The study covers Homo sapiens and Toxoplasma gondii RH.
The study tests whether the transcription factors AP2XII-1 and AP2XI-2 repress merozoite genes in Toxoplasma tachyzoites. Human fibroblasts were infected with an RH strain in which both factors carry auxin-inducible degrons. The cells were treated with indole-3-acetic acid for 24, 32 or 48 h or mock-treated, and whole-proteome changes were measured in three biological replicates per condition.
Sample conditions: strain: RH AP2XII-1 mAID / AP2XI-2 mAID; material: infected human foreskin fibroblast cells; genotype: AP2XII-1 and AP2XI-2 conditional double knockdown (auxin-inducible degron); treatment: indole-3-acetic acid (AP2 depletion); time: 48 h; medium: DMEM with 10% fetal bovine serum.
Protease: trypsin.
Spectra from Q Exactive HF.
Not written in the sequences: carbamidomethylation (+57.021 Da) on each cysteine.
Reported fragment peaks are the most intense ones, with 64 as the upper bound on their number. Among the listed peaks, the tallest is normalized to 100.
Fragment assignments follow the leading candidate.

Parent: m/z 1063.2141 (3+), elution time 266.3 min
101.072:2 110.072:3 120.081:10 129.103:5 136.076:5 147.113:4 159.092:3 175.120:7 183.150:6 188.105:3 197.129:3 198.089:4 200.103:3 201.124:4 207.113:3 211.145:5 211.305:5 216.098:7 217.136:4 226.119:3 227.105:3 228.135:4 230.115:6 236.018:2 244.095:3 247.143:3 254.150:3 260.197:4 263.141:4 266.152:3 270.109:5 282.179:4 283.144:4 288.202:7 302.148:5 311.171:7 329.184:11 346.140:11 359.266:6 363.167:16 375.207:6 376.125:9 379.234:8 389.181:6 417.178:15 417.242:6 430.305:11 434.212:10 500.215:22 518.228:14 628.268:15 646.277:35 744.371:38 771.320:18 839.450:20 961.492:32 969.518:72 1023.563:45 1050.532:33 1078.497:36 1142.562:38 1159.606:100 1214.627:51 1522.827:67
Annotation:
  147.113 y1
  260.197 y2
  359.266 y3
  430.305 y4
  969.518 y17^2
  216.098 b2
  363.167 b3
  129.103 y1-18
  198.089 b2-18
  346.140 b3-17
  417.178 b4-17
  518.228 b5-17
  744.371 b7-18
  101.072 a1
  188.105 a2
  270.109 int(PGD)
  311.171 int(TQV-18)
  329.184 int(TQV)
  110.072 imm H
  120.081 imm F
Sequence: QSFATQVLSQCPGDFEQLKEDVHLAVLK 90%
Chemical formula: C141H223N37O45S | Precursor mass error: +5.8 ppm | Share of listed intensity explained: 27% | Protein: Heat shock protein, putative (BN1205_076550, A0A0F7V187) | Neutral mass: 3186.620 Da | Order not shown by the fragments: Q1-S2, A4-C11, P12-L24